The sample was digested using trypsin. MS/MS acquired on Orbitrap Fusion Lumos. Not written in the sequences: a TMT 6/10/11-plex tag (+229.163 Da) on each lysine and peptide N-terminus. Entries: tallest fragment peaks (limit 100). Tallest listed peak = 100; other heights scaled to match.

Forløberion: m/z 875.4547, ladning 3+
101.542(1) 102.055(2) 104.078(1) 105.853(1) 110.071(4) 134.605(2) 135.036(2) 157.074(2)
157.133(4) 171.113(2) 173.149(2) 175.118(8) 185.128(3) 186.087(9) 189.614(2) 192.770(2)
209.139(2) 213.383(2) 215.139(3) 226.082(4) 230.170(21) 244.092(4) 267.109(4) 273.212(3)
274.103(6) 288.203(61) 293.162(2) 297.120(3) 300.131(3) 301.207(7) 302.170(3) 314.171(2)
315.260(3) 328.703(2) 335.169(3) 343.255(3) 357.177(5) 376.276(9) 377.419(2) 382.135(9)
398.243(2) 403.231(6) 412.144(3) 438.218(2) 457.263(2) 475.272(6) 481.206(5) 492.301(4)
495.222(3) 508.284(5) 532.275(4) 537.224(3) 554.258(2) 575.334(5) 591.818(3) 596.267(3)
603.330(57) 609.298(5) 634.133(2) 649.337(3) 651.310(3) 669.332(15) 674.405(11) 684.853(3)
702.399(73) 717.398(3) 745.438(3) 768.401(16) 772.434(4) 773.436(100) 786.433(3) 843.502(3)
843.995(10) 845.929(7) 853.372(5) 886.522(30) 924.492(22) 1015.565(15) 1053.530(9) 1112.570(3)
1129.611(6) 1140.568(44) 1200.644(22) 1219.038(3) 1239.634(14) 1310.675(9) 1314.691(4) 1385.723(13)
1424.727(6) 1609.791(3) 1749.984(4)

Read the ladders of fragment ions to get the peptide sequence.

For precursor m/z 875.4547 and charge 3+: neutral mass 2623.342 Da.

y ions, from the C-terminus, starting at water plus a proton (19.018):
y1 175.118: +156.100 = R
y2 288.203: +113.085 = L/I
y3 403.231: +115.028 = D
y4 532.275: +129.044 = E
y5 669.332: +137.057 = H
y6 768.401: +99.069 = V
y(n) 924.492: +156.091 = tentatively R, or G + V, order unknown
y(n) 1053.530: +129.038 = E
y(n) 1140.568: +87.038 = S
y(n) 1239.634: +99.066 = V
y(n) 1310.675: +71.041 = A
y(n) 1424.727: +114.052 = N
y(n) 1609.791: +185.064 = tentatively A + N, or G + Q, order unknown
From the end of the y ladder to the whole peptide (MH+): 1014.56 = residues left unassigned

The b ions, taken from the N-terminus, build up from a proton (1.007):
b1 301.207: +300.200 = A with the terminal +229.16
b3 475.272: +174.065 = tentatively A + C, or S + S, order unknown
b4 603.330: +128.058 = Q
b5 702.399: +99.069 = V
b6 773.436: +71.037 = A
b7 886.522: +113.086 = L/I
b8 1015.565: +129.043 = E
b9 1129.611: +114.046 = N
b10 1200.644: +71.033 = A
b11 1314.691: +114.047 = N
b12 1385.723: +71.032 = A

So far the sequence reads A[174.065 Da]QVALENANAVSE[156.091 Da]VHEDLR, with masses in place of the unread parts. L stands for leucine or isoleucine, which have the same mass.

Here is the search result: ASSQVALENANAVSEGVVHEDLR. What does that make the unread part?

The gap of 174.065 is SS, calculated 174.064.
The gap of 156.091 is GV, calculated 156.090.
Peptide mass: 2623.340 Da (calculated).

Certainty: 0.99
Assigned peaks:
ion	m/z
imm E	102.055
imm H	110.071
internal-AL-CO	157.133
internal-VA	171.113
y_1	175.118
internal-AL	185.128
internal-NA	186.087
internal-EN-H2O	226.082
whole tag	230.170
internal-EN	244.092
internal-HE	267.109
a_1	273.212
internal-SEG	274.103
y_2	288.203
internal-NAN	300.131
b_1	301.207
internal-ALE	314.171
y_5²⁺	335.169
internal-LEN	357.177
internal-HED	382.135
y_3	403.231
b_3-H2O	457.263
b_3	475.272
internal-VHED	481.206
internal-HEDL	495.222
y_4	532.275
a_4	575.334
b_4	603.330
y_5	669.332
a_5	674.405
b_5	702.399
a_6	745.438
y_6	768.401
b_6	773.436
b_7	886.522
y_8	924.492
b_8	1015.565
y_9	1053.530
b_9-NH3	1112.570
b_9	1129.611
y_10	1140.568
b_10	1200.644
y_11	1239.634
y_12	1310.675
b_11	1314.691
b_12	1385.723
y_13	1424.727
y_15	1609.791